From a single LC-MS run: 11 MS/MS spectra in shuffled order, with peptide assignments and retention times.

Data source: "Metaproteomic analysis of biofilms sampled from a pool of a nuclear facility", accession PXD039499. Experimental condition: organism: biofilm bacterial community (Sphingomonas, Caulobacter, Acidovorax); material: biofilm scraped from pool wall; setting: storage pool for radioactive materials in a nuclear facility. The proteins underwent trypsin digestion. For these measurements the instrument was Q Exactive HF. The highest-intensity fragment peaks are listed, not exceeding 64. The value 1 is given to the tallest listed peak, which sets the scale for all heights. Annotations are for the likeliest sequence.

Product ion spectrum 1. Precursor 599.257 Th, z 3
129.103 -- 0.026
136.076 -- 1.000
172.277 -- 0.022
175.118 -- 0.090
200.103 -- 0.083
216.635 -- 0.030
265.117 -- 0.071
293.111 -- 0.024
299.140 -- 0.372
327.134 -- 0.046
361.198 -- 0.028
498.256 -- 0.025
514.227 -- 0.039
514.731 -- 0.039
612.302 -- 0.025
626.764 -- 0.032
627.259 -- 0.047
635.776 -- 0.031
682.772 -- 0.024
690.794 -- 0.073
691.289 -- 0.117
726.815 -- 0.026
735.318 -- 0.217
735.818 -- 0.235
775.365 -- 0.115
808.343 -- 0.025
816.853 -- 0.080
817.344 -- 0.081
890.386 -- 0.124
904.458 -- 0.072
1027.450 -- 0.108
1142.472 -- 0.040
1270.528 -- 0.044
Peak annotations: 136.08 -> immonium Y; 299.14 -> a2+; 735.82 -> y11++ M+1; 735.32 -> y11++; 890.39 -> y6+; 691.29 -> y10-NH3++; 775.37 -> y5+; 1027.45 -> y7+; 175.12 -> y1+; 200.10 -> internal-AQ; 816.85 -> y12++; 690.79 -> y10-H2O++; 627.26 -> y9-NH3++; 327.13 -> b2+; 1270.53 -> y9+; 1142.47 -> y8+; 514.73 -> y7++ M+1; 514.23 -> y7++; 626.76 -> y9-H2O++; 635.78 -> y9++; 361.20 -> y2+; 726.82 -> y11-NH3++; 808.34 -> y12-NH3++; 612.30 -> y4+; 498.26 -> y3+
Assignment: YYAQQDHDYNHWR
Conf.: very strong, 99%
RT: 21.2 min

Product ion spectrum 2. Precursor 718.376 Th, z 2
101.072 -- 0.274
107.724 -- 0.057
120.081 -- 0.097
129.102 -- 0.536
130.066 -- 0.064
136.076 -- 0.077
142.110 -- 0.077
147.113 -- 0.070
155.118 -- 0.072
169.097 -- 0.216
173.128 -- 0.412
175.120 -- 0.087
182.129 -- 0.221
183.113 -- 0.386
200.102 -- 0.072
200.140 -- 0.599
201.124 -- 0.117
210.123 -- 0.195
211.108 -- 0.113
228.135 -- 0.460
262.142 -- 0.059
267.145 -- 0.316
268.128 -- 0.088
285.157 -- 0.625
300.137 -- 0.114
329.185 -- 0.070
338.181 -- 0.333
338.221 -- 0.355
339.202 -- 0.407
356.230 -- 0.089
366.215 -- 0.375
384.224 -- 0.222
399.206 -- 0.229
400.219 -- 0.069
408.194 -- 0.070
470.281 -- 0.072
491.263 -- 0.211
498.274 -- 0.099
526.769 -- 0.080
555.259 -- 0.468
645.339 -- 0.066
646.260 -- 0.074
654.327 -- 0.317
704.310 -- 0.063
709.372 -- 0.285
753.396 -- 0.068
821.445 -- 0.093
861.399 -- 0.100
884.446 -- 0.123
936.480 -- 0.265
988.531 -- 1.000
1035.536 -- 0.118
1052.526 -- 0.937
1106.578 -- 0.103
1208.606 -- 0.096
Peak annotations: 988.53 -> y9-CH4SO+; 1052.53 -> y9+; 285.16 -> b3+; 200.14 -> a2+; 129.10 -> y1-H2O+; 555.26 -> y4+; 228.14 -> b2+; 366.22 -> b4-H2O+; 654.33 -> y5+; 267.15 -> b3-H2O+; 709.37 -> precursor-H2O++; 101.07 -> a1+; 399.21 -> internal-VPAM; 384.22 -> b4+; 169.10 -> internal-PA; 491.26 -> y4-CH4SO+; 210.12 -> b2-H2O+; 884.45 -> y7+; 300.14 -> internal-PAM; 211.11 -> b2-NH3+; 498.27 -> internal-PAMVV; 120.08 -> immonium F; 1208.61 -> y11+; 356.23 -> a4+; 268.13 -> b3-NH3+; 526.77 -> y9++; 408.19 -> y3+; 147.11 -> y1+; 753.40 -> y6+; 645.34 -> internal-PAMVVF
Assignment: QVGVPAMVVFM(+15.99)NK
Conf.: very strong, 99%
RT: 51.1 min

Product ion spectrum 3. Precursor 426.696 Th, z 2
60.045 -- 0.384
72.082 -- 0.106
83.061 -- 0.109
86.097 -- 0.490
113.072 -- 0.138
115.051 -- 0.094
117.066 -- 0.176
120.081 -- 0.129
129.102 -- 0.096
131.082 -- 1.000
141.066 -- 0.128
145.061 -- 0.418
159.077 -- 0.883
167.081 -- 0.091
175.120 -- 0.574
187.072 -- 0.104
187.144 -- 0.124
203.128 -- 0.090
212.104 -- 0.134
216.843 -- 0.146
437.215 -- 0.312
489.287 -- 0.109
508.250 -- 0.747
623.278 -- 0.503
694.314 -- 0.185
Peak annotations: 131.08 -> a2+; 159.08 -> b2+; 508.25 -> y4+; 175.12 -> y1+; 623.28 -> y5+; 60.05 -> immonium S; 437.22 -> y3+; 694.31 -> y6+; 212.10 -> b3-H2O+; 120.08 -> immonium F; 141.07 -> b2-H2O+; 187.07 -> internal-AD
Assignment: ASADAFDR
Conf.: very strong, 99%
RT: 17.2 min

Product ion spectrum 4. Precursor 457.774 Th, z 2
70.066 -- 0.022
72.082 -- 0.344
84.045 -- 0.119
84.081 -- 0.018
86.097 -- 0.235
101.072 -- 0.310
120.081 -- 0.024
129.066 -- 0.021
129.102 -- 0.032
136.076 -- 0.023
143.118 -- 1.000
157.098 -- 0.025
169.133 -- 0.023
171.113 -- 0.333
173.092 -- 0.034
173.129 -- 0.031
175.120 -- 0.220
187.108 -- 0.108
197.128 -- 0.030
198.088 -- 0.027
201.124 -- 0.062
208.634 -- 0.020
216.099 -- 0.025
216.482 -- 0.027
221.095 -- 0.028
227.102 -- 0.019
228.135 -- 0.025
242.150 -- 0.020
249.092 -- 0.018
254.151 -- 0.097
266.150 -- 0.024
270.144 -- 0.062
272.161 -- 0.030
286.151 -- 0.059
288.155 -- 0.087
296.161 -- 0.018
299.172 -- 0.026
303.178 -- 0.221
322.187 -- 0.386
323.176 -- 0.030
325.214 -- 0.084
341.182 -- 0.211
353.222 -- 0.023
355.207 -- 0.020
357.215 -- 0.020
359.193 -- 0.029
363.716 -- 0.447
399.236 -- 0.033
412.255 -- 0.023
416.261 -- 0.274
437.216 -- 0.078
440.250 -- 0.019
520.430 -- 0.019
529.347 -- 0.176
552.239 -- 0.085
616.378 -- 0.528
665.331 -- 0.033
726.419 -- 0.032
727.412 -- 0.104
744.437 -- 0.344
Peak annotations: 143.12 -> a2+; 616.38 -> y5+; 363.72 -> y6-H2O++; 72.08 -> immonium V; 744.44 -> y6+; 171.11 -> b2+; 101.07 -> immonium Q; 416.26 -> y3+; 86.10 -> immonium L/I; 303.18 -> y2+; 175.12 -> y1+; 529.35 -> y4+; 84.05 -> immonium Q-NH3; 727.41 -> y6-NH3+; 201.12 -> internal-SL; 286.15 -> y2-NH3+; 399.24 -> y3-NH3+; 173.13 -> internal-SL-CO; 198.09 -> internal-QS-H2O; 299.17 -> b3+; 228.14 -> internal-VQ; 216.10 -> internal-QS; 242.15 -> internal-LQ
Assignment: AVQSLLQR
Conf.: very strong, 99%
RT: 29.2 min

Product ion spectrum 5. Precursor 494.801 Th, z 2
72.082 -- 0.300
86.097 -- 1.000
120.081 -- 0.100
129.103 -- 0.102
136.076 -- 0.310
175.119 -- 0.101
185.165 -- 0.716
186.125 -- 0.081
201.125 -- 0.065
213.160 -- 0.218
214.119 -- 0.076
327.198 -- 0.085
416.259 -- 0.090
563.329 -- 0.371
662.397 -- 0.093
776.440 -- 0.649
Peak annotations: 86.10 -> immonium L/I; 185.17 -> a2+; 776.44 -> y6+; 563.33 -> y4+; 72.08 -> immonium V; 213.16 -> b2+; 175.12 -> y1+; 120.08 -> immonium F; 662.40 -> y5+; 416.26 -> y3+; 327.20 -> b3+; 186.13 -> internal-VN-CO; 214.12 -> internal-VN
Assignment: IVNVFLQR
Conf.: very strong, 99%
RT: 45.1 min

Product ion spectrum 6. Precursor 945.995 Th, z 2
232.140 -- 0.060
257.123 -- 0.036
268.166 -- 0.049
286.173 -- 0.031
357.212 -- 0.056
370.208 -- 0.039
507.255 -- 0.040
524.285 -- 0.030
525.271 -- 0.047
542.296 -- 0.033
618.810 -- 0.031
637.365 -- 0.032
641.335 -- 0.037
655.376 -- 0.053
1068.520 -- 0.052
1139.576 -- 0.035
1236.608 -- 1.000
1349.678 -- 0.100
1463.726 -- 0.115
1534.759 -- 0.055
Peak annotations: 1236.61 -> y11+; 1463.73 -> y13+; 1349.68 -> y12+; 232.14 -> y2+; 357.21 -> b4+; 1534.76 -> y14+; 655.38 -> b7+; 1068.52 -> y9+; 268.17 -> b3-H2O+; 525.27 -> b6-NH3+; 370.21 -> internal-IAAN; 641.34 -> y5+; 257.12 -> internal-AAN; 1139.58 -> y10+; 542.30 -> b6+; 637.37 -> b7-H2O+; 618.81 -> y11++; 286.17 -> b3+; 524.29 -> b6-H2O+
Assignment: ATIAANLPAGQNQFYVGR
Conf.: very strong, 99%
RT: 46.7 min

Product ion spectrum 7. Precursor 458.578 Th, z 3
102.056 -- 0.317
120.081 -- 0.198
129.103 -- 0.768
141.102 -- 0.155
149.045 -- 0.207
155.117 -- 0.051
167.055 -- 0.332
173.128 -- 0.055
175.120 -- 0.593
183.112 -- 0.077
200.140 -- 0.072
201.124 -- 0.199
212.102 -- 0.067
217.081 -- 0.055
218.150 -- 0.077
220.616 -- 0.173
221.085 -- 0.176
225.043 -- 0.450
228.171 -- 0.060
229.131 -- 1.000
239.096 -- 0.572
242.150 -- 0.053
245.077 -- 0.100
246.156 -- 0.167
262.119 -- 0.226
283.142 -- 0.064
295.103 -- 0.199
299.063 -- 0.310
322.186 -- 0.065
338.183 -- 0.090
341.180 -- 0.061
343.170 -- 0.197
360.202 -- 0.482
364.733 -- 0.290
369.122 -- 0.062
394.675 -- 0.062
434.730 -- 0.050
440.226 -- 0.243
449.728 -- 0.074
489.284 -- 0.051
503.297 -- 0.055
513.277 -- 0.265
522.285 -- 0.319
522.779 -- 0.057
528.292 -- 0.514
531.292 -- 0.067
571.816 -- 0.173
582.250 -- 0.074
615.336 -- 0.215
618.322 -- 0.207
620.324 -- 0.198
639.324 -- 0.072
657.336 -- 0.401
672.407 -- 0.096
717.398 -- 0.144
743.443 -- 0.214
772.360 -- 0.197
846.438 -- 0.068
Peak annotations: 229.13 -> y4++; 175.12 -> y1+; 528.29 -> y5+; 360.20 -> y3+; 657.34 -> y6+; 102.06 -> immonium E; 440.23 -> y4-NH3+; 120.08 -> immonium F; 343.17 -> y3-NH3+; 772.36 -> y7+; 220.62 -> y4-NH3++; 246.16 -> y2+; 717.40 -> b6+; 639.32 -> y6-H2O+; 846.44 -> b7+; 283.14 -> internal-APN; 228.17 -> b2+; 503.30 -> internal-KFNL; 489.28 -> b4+
Assignment: VKFNLDEAPNAR
Conf.: very strong, 98%
RT: 29.6 min

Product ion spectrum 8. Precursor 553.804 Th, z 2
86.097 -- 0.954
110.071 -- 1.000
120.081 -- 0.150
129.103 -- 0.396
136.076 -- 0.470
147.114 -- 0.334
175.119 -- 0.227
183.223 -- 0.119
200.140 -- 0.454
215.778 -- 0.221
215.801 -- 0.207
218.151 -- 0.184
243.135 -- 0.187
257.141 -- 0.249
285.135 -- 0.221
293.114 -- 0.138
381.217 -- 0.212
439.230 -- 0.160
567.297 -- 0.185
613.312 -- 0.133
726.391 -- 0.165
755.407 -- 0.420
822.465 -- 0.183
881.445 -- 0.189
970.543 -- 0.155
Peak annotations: 110.07 -> immonium H; 86.10 -> immonium L/I; 136.08 -> immonium Y; 200.14 -> y2-H2O+; 129.10 -> y1-H2O+; 147.11 -> y1+; 257.14 -> a2+; 285.14 -> b2+; 381.22 -> y3+; 218.15 -> y2+; 822.47 -> y7+; 726.39 -> b6+; 120.08 -> immonium F; 613.31 -> b5+
Assignment: HFLNTLYAK
Conf.: very strong, 99%
RT: 31.7 min

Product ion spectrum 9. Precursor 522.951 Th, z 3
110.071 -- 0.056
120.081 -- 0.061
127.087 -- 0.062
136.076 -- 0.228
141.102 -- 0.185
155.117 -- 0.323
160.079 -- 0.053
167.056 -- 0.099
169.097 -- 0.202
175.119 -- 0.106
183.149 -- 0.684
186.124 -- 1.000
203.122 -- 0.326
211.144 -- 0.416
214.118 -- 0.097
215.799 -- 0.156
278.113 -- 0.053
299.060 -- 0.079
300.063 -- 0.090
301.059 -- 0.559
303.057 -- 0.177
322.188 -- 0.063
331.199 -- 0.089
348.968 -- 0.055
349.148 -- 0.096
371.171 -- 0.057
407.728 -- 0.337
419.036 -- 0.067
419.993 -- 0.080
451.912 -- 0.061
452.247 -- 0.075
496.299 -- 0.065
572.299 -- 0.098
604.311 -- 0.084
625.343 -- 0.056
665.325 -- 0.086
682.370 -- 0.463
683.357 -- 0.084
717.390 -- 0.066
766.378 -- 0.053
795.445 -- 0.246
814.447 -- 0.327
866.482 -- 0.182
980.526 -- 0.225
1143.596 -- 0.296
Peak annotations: 186.12 -> a2+; 682.37 -> y6+; 1143.60 -> y10+; 795.45 -> y7+; 136.08 -> immonium Y; 980.53 -> y9+; 866.48 -> y8+; 175.12 -> y1+; 572.30 -> y10++; 214.12 -> b2+; 349.15 -> internal-YNA; 683.36 -> b6-H2O+; 452.25 -> y12+++ M+1; 496.30 -> y4+; 322.19 -> internal-HAL; 451.91 -> y12+++; 625.34 -> y5+; 110.07 -> immonium H
Assignment: NVPLYNAIGEHALR
Conf.: very strong, 99%
RT: 41.5 min

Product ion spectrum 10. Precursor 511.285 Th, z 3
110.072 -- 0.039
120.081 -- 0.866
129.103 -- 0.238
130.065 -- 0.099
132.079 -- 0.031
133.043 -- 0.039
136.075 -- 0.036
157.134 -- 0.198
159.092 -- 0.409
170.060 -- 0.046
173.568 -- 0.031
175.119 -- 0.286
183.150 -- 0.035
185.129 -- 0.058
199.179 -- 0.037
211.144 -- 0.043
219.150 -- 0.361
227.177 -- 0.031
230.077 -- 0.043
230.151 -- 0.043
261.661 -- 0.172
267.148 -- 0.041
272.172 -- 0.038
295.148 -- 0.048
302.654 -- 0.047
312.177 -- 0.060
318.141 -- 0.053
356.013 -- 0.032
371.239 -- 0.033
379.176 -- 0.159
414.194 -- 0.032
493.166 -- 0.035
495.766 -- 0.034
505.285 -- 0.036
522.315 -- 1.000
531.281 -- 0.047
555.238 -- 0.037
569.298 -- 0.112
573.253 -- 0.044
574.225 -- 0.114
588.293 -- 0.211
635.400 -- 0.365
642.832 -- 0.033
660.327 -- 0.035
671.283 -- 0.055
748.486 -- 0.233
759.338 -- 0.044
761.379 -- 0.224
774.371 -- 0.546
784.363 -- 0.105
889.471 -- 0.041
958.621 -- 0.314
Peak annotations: 522.32 -> y4+; 635.40 -> y5+; 958.62 -> y8+; 175.12 -> y1+; 748.49 -> y6+; 157.13 -> a2+; 261.66 -> y4++; 574.23 -> b5+; 784.36 -> b7+; 312.18 -> y2+; 185.13 -> b2+; 671.28 -> b6+; 295.15 -> y2-NH3+; 211.14 -> internal-PL; 230.08 -> internal-DN; 133.04 -> immonium C(cam); 110.07 -> immonium H; 199.18 -> internal-LI-CO; 505.29 -> precursor-H2O+++; 183.15 -> internal-PL-CO; 414.19 -> b4+; 227.18 -> internal-LI
Assignment: IADNC(+57.02)PLILPIHR
Conf.: very strong, 99%
RT: 44.8 min

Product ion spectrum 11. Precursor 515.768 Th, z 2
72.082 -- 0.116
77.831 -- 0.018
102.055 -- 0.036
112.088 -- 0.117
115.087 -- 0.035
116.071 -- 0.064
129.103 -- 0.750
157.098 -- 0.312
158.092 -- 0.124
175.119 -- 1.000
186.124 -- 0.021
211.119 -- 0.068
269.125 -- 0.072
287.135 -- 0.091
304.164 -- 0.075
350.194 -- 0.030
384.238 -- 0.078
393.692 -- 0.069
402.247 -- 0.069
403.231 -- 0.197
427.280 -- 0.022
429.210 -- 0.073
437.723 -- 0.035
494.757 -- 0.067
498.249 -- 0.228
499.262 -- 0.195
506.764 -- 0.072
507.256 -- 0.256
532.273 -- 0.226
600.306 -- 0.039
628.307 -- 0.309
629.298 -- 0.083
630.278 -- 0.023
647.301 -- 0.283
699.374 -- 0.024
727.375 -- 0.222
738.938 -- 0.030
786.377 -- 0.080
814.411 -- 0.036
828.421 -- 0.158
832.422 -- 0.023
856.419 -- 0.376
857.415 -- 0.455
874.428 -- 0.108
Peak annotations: 175.12 -> y1+; 129.10 -> a2+; 857.42 -> y7-NH3+; 856.42 -> b8+; 157.10 -> b2+; 628.31 -> b6+; 647.30 -> y5+; 507.26 -> precursor-NH3++; 532.27 -> y4+; 727.38 -> b7+; 403.23 -> y3+; 499.26 -> b5+; 828.42 -> a8+; 158.09 -> y1-NH3+; 112.09 -> immonium R-NH3; 72.08 -> immonium V; 287.14 -> y2-NH3+; 786.38 -> y6-NH3+; 384.24 -> b4+; 304.16 -> y2+; 429.21 -> y7-NH3++; 506.76 -> precursor-H2O++; 393.69 -> y6-NH3++; 102.06 -> immonium E; 437.72 -> y7++; 630.28 -> y5-NH3+
Assignment: GVARDEVER
Conf.: very strong, 99%
RT: 9.1 min